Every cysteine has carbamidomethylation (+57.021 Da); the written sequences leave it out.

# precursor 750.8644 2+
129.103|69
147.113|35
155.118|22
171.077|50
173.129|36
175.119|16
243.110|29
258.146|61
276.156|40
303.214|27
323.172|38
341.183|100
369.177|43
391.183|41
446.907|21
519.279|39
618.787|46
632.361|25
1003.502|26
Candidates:
1) (-17.03)-QGSIEENQIKDEK (99%)
Modifications: cyclisation to pyroglutamate on the N-terminus
Precursor mass error: +2.6 ppm
Explained intensity: 66%
Bond coverage: 7 of 12
Source protein: Caldesmon 1 (CALD1, A0A3Q2HWP2)
Organism: Equus caballus
Precursor neutral mass: 1499.714 Da
Order taken from the database: Q1-I4, E6-Q8
Identified fragments: y1-H2O 129.103; y1 147.113; int NQ 243.110; y2-H2O 258.146; y2 276.156; a4 341.183; b4 369.177; y3 391.183; y4 519.279; y5 632.361; y8 1003.502

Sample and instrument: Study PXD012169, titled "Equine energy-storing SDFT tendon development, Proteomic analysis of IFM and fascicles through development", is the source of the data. Biological source: Equus caballus. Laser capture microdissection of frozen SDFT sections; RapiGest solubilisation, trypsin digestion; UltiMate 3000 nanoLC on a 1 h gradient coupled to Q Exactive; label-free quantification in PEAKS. Sample details: material: superficial digital flexor tendon interfascicular matrix; time: foetus (6-9 months gestation). The sample was digested using trypsin. Instrument | Q Exactive.